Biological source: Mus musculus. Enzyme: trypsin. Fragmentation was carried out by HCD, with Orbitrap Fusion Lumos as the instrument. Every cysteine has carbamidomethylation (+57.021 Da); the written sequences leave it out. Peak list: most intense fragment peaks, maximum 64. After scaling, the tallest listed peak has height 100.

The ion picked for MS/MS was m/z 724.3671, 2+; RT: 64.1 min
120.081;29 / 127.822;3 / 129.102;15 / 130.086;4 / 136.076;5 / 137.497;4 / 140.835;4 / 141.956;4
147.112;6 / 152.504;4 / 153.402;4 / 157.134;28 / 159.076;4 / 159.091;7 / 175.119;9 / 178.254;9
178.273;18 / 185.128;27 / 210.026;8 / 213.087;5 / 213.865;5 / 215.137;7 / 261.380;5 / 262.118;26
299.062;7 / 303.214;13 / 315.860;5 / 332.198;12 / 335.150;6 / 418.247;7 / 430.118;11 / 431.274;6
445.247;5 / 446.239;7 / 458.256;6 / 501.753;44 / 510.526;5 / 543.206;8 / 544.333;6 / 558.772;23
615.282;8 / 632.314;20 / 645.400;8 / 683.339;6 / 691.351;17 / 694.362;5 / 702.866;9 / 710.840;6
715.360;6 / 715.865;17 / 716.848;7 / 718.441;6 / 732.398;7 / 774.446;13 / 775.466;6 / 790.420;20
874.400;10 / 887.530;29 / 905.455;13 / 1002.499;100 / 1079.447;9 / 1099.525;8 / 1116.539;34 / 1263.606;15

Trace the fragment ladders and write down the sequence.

The precursor sits at m/z 724.3671 with charge 2+, so the neutral mass is 1446.720 Da.

y series, read from the C-terminus, beginning at water plus a proton (19.018):
y1 147.112: +128.094 = K
y2 303.214: +156.102 = R
y3 418.247: +115.033 = D
y5 691.351: +273.104 = a gap that may be C(+57.02) + L/I, or S + W (this step gives no order)
y6 790.420: +99.069 = V
y7 905.455: +115.035 = D
y8 1002.499: +97.044 = P
y9 1116.539: +114.040 = N
y10 1263.606: +147.067 = F
Taking the last y ion from MH+ leaves 184.12 = a gap that may be A + L/I (this step gives no order)

Reading the b ions from the N-terminus, with a proton (1.007) as the start:
b2 185.128: +184.121 = a gap that may be A + L/I (this step gives no order)
b3 332.198: +147.070 = F
b4 446.239: +114.041 = N

Reading, N- to C-terminus: [gap 184.121]FNPDV[gap 273.104]DRK (unresolved stretches are given as masses).

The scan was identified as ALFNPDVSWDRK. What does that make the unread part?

The gap of 184.121 is AL, calculated 184.121.
The gap of 273.104 is SW, calculated 273.111.
Calculated mass 1446.726 Da; observed 1446.720 Da.

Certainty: confident
Interpreted peaks: 1002.499 (y8) | 501.753 (y8(2+)) | 1116.539 (y9) | 120.081 (immonium F) | 157.134 (a2) | 185.128 (b2) | 262.118 (internal FN) | 558.772 (y9(2+)) | 632.314 (y10(2+)) | 790.420 (y6) | 691.351 (y5) | 715.865 (precursor-17(2+)) | 1263.606 (y10) | 129.102 (y1-18) | 303.214 (y2) | 905.455 (y7) | 332.198 (b3) | 1099.525 (y9-17) | 418.247 (y3) | 159.091 (immonium W) | 446.239 (b4) | 715.360 (precursor-18(2+)) | 147.112 (y1) | 213.087 (internal PD) | 130.086 (y1-17)